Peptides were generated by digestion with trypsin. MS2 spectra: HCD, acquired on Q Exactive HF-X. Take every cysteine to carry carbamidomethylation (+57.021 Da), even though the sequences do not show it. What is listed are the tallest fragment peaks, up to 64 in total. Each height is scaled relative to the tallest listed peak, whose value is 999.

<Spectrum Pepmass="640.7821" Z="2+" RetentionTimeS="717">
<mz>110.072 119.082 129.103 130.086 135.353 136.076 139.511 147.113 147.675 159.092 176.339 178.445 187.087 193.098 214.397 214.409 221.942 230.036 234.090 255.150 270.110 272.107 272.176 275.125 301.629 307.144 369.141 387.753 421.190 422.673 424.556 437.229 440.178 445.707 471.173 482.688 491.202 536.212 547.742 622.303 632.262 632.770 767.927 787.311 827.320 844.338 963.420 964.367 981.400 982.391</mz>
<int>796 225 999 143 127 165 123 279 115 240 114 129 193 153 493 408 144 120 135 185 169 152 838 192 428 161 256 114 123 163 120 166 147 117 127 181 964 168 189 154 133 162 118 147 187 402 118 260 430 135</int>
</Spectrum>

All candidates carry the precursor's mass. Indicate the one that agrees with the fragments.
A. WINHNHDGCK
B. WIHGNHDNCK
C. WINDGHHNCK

Result: B, WIHGNHDNCK. Matching b and y ions: 5 for A, 11 for B and 6 for C.

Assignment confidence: very strong, 99%
Ions assigned: 129.103 y1-H2O, 491.202 y8²⁺, 272.176 a2, 110.072 H immonium, 981.400 y8, 844.338 y7, 147.113 y1, 964.367 y8-NH3, 159.092 W immonium, 547.742 y9²⁺, 827.320 y7-NH3, 482.688 y8-NH3²⁺, 536.212 y4, 437.229 b3, 422.673 y7²⁺, 307.144 y2, 787.311 y6, 130.086 y1-NH3, 632.262 prec-NH3²⁺, 421.190 y3